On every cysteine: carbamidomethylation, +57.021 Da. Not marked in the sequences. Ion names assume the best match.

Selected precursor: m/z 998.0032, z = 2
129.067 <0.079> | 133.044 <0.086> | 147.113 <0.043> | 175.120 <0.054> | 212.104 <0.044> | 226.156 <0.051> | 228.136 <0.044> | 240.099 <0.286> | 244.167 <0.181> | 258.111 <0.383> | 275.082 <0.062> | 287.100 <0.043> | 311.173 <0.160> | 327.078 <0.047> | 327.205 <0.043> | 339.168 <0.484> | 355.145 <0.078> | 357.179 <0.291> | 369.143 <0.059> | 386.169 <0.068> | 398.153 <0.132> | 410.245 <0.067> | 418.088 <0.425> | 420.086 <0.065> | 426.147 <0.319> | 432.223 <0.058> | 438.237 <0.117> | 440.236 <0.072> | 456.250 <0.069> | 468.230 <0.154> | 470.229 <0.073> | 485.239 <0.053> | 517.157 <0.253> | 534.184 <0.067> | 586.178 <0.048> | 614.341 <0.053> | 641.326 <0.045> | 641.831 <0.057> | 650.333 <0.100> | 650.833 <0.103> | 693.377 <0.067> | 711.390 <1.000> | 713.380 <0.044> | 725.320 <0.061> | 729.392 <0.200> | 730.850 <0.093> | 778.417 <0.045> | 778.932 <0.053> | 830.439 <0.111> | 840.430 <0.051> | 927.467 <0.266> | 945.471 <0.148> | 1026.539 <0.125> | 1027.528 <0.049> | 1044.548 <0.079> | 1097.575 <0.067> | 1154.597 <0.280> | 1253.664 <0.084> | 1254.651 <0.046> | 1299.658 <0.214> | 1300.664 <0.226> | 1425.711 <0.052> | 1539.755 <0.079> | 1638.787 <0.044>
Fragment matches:
| m/z | ion |
|---|---|
| 129.067 | internal-GA |
| 133.044 | imm C(cam) |
| 147.113 | y_1+ |
| 226.156 | y_2-H2O+ |
| 228.136 | internal-QV |
| 240.099 | b_2-H2O+ |
| 244.167 | y_2+ |
| 258.111 | b_2+ |
| 287.100 | internal-NGD |
| 327.205 | internal-QVV |
| 339.168 | b_3-H2O+ |
| 355.145 | internal-PPC |
| 357.179 | b_3+ |
| 386.169 | internal-VNGD |
| 438.237 | b_4-H2O+ |
| 456.250 | b_4+ |
| 468.230 | internal-PPCL |
| 614.341 | y_5+ |
| 711.390 | y_6+ |
| 725.320 | b_7-NH3+ |
| 840.430 | y_7+ |
| 927.467 | y_8+ |
| 1026.539 | y_9+ |
| 1097.575 | y_10+ |
| 1154.597 | y_11+ |
| 1253.664 | y_12+ |
| 1425.711 | y_14+ |
| 1539.755 | y_15+ |
Suggested sequence: EQVVNGDVGAVSEPPCLPK
Confidence: 99%
Modifications: only the fixed ones
Error: +7.0 ppm
Explained intensity: 55%
Source protein: Acyl-CoA-binding domain-containing protein 4 (ACBD4, Q8NC06)
Organism: Homo sapiens
Neutral mass: 1993.992 Da
Order not fixed by the main ion series: E1-Q2, G6-D7, P15-L17

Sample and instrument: The sample is from Homo sapiens. Sample details: method: Q Exactive, LC-MS/MS. Digestion: trypsin. Fragmentation was done with HCD.